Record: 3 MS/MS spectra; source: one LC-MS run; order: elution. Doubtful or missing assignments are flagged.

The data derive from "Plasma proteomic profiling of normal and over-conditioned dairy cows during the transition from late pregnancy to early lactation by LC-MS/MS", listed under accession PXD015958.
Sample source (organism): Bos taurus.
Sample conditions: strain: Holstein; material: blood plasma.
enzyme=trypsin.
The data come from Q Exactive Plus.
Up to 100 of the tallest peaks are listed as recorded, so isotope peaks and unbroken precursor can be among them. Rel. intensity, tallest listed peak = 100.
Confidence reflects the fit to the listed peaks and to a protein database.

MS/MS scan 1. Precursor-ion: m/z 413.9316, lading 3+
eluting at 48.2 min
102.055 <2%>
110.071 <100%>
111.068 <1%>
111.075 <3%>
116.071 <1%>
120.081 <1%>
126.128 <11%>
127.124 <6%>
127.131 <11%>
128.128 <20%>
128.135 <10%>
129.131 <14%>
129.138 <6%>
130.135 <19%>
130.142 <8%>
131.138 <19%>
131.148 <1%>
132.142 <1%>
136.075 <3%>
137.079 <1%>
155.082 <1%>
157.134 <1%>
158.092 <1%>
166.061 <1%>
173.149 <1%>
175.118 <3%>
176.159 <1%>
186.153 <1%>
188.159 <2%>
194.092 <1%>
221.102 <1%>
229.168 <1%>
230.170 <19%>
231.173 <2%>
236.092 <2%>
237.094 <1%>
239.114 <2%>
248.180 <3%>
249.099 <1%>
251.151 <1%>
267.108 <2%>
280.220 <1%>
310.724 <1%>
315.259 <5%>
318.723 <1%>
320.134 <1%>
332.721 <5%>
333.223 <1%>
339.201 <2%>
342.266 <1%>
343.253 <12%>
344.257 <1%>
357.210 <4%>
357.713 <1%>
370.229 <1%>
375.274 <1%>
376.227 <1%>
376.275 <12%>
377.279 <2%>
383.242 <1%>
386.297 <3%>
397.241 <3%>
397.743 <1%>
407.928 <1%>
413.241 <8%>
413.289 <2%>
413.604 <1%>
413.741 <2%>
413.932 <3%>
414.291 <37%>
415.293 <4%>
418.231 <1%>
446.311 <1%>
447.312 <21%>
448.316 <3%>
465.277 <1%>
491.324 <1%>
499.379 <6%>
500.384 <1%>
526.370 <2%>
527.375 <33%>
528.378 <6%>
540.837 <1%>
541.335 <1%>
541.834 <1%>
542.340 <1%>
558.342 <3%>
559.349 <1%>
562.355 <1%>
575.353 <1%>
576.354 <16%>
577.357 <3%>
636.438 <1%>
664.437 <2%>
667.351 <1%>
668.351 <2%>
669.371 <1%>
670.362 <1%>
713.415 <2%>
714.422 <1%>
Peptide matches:
1. [+229.1629]-IALHEAK[+229.1629] (confident)
Calculated monoisotopic mass: 1238.7753 Da; Mass error: -1.8 ppm; Intensity explained: 80%; Bond coverage: 5 of 6; Observed mass: 1238.773 Da; Specificity: one end was not made by the enzyme
Explained peaks: [(102.055, "Imm-E"), (110.071, "Imm-H"), (111.075, "Imm-H M+1"), (126.128, "reporter"), (127.124, "reporter"), (127.131, "reporter"), (128.128, "reporter"), (128.135, "reporter"), (129.131, "reporter"), (129.138, "reporter"), (130.135, "reporter"), (130.142, "reporter"), (131.138, "reporter"), (131.148, "reporter"), (132.142, "reporter M+1"), (230.170, "tag ion"), (231.173, "tag ion M+1"), (239.114, "internal HE-CO"), (249.099, "internal HE-H2O"), (251.151, "internal LH"), (267.108, "internal HE"), (315.259, "a1+"), (332.721, "b4++"), (333.223, "b4++ M+1"), (343.253, "b1+"), (344.257, "b1+ M+1"), (357.210, "y4++"), (357.713, "y4++ M+1"), (376.275, "y1+"), (377.279, "y1+ M+1"), (386.297, "a2+"), (397.241, "b5++"), (397.743, "b5++ M+1"), (407.928, "p-H2O+++"), (413.932, "p+++"), (447.312, "y2+"), (448.316, "y2+ M+1"), (499.379, "a3+"), (500.384, "a3+ M+1"), (527.375, "b3+"), (528.378, "b3+ M+1"), (558.342, "y3-H2O+"), (559.349, "y3-H2O+ M+1"), (576.354, "y3+"), (577.357, "y3+ M+1"), (636.438, "a4+"), (664.437, "b4+"), (713.415, "y4+"), (714.422, "y4+ M+1")]

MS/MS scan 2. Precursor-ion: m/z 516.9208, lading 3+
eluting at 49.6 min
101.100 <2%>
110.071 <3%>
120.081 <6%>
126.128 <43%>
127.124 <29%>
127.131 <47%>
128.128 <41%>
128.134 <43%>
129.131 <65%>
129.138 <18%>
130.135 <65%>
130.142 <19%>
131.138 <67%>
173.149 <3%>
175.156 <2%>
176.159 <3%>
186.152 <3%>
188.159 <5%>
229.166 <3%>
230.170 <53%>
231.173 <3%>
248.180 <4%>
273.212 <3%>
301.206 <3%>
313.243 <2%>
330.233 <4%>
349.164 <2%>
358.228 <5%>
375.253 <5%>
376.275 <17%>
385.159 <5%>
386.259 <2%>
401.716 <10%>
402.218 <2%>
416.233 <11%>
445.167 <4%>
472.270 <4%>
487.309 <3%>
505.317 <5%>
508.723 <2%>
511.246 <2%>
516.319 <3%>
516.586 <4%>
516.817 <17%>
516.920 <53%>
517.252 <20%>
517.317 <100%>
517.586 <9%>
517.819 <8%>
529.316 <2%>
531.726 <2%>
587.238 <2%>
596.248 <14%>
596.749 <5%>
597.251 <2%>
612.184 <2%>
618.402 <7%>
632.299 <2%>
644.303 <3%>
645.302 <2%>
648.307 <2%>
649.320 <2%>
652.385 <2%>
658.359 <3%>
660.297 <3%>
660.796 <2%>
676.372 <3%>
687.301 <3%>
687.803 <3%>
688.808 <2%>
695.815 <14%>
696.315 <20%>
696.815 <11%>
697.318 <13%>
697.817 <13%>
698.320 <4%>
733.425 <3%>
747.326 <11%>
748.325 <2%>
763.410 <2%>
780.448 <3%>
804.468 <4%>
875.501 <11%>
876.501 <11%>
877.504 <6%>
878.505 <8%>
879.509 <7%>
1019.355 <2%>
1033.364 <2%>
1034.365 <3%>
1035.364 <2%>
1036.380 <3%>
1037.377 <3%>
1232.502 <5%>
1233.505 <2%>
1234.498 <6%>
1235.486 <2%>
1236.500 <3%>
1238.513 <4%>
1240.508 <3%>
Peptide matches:
1. [+229.1629]-QNC[+57.0215]DQFEK[+229.1629] plus a sodium ion in place of a proton (+21.982 Da), site not determined (tentative)
Observed mass: 1547.741 Da
Explained peaks: [(120.081, "Imm-F"), (126.128, "reporter"), (127.124, "reporter"), (127.131, "reporter"), (128.128, "reporter"), (128.134, "reporter"), (129.131, "reporter"), (129.138, "reporter"), (130.135, "reporter"), (130.142, "reporter"), (131.138, "reporter"), (230.170, "tag ion"), (231.173, "tag ion M+1"), (330.233, "a1+"), (358.228, "b1+"), (376.275, "y1+"), (472.270, "b2+"), (487.309, "y2-H2O+"), (505.317, "y2+"), (511.246, "p-NH3+++"), (516.920, "p+++"), (517.252, "p+++ M+1"), (517.586, "p+++ M+2"), (632.299, "b3+"), (652.385, "y3+"), (763.410, "y4-NH3+"), (780.448, "y4+")]

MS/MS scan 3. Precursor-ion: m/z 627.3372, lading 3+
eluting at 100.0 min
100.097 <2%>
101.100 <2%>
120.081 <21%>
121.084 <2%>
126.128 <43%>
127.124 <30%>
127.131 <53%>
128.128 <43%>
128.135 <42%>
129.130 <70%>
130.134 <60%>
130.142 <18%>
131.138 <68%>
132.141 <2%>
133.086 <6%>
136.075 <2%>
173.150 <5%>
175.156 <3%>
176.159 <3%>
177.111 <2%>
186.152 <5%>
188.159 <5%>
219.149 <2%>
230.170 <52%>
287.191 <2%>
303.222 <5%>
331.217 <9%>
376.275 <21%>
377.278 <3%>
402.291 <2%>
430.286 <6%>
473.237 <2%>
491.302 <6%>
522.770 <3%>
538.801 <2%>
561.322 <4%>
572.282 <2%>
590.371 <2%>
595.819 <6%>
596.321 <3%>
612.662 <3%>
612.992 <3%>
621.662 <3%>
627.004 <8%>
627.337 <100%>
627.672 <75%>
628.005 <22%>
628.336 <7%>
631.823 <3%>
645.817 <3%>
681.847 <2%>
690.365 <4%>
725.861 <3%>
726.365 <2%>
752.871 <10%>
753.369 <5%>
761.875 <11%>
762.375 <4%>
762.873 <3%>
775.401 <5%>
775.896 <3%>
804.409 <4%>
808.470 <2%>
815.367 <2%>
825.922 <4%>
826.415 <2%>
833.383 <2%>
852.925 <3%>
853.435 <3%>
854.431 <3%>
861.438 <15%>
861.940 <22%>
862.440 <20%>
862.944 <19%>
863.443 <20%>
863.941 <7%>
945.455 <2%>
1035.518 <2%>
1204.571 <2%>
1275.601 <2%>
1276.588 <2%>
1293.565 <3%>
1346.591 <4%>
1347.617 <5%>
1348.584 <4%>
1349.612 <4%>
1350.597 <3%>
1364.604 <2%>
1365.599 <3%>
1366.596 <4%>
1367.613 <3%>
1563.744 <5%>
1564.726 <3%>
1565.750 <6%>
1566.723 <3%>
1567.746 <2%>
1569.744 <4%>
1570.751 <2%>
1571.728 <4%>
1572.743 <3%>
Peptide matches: no confident match
Observed mass: 1878.990 Da